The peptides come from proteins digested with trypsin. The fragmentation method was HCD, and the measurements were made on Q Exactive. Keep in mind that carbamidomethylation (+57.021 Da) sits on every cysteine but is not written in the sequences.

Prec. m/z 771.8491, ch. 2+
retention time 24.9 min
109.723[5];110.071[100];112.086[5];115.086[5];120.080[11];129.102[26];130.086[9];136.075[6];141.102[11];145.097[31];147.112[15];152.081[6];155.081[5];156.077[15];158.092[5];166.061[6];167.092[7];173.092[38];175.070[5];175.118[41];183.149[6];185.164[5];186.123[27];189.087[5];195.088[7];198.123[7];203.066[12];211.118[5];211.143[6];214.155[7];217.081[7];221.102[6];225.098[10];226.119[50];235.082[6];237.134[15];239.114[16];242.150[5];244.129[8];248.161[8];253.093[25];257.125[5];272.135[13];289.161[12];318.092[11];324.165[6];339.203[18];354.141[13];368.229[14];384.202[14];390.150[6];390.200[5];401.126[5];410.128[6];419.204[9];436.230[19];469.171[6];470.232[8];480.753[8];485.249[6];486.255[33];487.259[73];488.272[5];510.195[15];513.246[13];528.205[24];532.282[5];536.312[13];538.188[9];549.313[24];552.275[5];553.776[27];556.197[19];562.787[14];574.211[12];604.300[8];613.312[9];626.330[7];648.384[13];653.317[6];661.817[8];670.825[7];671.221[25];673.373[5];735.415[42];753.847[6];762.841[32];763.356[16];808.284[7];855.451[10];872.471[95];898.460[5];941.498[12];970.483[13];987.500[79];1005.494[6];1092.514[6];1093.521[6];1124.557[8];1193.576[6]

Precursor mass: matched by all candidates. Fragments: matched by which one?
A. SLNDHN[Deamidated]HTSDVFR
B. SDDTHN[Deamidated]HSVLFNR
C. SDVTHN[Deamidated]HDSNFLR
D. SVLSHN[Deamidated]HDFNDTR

Choose B, SDDTHN[Deamidated]HSVLFNR. Matched b and y ion counts: 1 for A, 17 for B, 4 for C and 1 for D.

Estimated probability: 0.99
Interpreted peaks: 110.071 [immonium H], 112.086 [immonium R-NH3], 120.080 [immonium F], 158.092 [y1-NH3], 175.070 [a2], 175.118 [y1], 189.087 [internal DT-CO], 203.066 [b2], 211.118 [internal TH-CO], 217.081 [internal DT], 221.102 [internal TH-H2O], 225.098 [internal HS], 239.114 [internal TH], 253.093 [internal HN[Deamidated]], 272.135 [y2-NH3], 289.161 [y2], 318.092 [b3], 324.165 [internal HSV], 354.141 [internal DTH], 390.150 [internal HN[Deamidated]H], 401.126 [b4-H2O], 419.204 [y3-NH3], 436.230 [y3], 469.171 [internal DDTH], 485.249 [y8-H2O^2+], 528.205 [a5], 532.282 [y4-NH3], 538.188 [b5-H2O], 549.313 [y4], 553.776 [y9-H2O^2+], 556.197 [b5], 562.787 [y9^2+], 604.300 [y10-H2O^2+], 613.312 [y10^2+], 648.384 [y5], 661.817 [y11-H2O^2+], 670.825 [y11^2+], 671.221 [b6], 735.415 [y6], 762.841 [precursor-H2O^2+], 808.284 [b7], 855.451 [y7-NH3], 872.471 [y7], 970.483 [y8-NH3], 987.500 [y8], 1124.557 [y9]